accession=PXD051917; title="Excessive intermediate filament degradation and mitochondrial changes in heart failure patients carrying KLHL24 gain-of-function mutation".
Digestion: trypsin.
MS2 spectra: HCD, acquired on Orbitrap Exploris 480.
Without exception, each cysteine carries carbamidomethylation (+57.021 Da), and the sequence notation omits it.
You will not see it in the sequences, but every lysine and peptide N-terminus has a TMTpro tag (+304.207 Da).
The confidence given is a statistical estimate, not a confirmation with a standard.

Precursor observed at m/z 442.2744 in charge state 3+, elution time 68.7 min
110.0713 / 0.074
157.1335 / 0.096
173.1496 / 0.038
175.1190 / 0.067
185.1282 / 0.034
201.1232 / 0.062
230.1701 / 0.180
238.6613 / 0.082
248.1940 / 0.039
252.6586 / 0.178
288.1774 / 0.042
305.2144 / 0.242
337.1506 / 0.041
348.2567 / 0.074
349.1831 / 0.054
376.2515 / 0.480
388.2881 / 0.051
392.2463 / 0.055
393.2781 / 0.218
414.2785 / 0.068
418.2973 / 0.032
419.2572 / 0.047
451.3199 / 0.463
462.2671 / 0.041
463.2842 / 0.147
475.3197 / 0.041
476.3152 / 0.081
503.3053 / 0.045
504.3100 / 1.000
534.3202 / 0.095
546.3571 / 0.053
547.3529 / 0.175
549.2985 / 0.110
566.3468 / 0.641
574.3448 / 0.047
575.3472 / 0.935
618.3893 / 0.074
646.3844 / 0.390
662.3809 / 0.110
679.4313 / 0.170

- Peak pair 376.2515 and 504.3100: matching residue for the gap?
  The step is 128.0585; glutamine (Q) has residue mass 128.0586 and matches it.

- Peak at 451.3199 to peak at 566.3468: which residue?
  A gap of 115.0269 fits aspartate (D), residue mass 115.0269.

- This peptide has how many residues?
  Its length is 7 residues.

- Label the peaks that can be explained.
  y1 +K	451.3199
y2 +D	566.3468
y3 +L	679.4313
b1 +A	376.2515
b2 +Q	504.3100
b3 +A	575.3472
b4 +A	646.3844
a1	348.2567
a2	476.3152
a3	547.3529
a4	618.3893
AL-CO internal	157.1335
AL internal	185.1282
tag ion	305.2144

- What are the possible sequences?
  AQAALDK
Confidence: 0.99

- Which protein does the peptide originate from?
  Laminin subunit beta-2 (LAMB2, P55268), residues 1491 to 1497.

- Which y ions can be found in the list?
  y1, y2 and y3.

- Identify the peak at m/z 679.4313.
  The signal at m/z 679.4313 is annotated y3: the last 3 residues (LDK), charge 1+.